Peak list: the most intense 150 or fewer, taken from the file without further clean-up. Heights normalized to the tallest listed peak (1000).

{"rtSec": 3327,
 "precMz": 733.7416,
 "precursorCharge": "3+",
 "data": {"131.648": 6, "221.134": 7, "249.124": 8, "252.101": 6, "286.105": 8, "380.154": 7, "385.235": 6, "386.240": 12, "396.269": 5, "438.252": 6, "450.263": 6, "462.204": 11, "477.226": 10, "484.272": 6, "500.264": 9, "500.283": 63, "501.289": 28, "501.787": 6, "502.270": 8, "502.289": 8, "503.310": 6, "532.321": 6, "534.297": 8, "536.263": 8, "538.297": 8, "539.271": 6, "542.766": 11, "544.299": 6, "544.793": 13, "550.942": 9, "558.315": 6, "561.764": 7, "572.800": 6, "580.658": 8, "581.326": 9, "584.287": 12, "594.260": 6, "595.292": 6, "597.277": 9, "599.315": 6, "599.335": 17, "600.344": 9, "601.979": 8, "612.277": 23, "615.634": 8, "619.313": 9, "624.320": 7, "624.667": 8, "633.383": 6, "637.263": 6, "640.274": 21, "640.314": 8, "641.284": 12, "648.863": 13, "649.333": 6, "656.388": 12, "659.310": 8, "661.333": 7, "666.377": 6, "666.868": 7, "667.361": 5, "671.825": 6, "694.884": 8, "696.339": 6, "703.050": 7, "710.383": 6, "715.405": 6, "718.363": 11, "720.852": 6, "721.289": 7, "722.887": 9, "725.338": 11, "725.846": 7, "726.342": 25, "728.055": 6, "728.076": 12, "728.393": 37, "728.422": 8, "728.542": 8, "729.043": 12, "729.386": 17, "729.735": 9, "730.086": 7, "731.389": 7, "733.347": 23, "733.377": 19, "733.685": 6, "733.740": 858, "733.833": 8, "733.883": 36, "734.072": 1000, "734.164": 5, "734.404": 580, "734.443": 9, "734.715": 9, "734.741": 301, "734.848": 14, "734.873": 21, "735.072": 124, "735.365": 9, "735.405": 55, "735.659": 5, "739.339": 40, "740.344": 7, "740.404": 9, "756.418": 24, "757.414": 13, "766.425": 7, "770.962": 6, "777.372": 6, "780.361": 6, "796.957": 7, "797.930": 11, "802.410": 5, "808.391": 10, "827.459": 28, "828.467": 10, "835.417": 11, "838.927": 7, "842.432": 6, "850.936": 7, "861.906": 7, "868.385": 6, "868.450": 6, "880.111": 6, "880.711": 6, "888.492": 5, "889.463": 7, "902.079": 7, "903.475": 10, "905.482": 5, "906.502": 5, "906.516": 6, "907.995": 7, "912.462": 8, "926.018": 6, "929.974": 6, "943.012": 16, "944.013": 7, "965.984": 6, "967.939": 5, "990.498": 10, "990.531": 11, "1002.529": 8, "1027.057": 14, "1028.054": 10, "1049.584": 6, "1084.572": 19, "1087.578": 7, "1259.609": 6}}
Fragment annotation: no assignments
Potential peptides: no confident match

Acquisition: The enzyme used for digestion was trypsin. These spectra were measured on timsTOF Pro.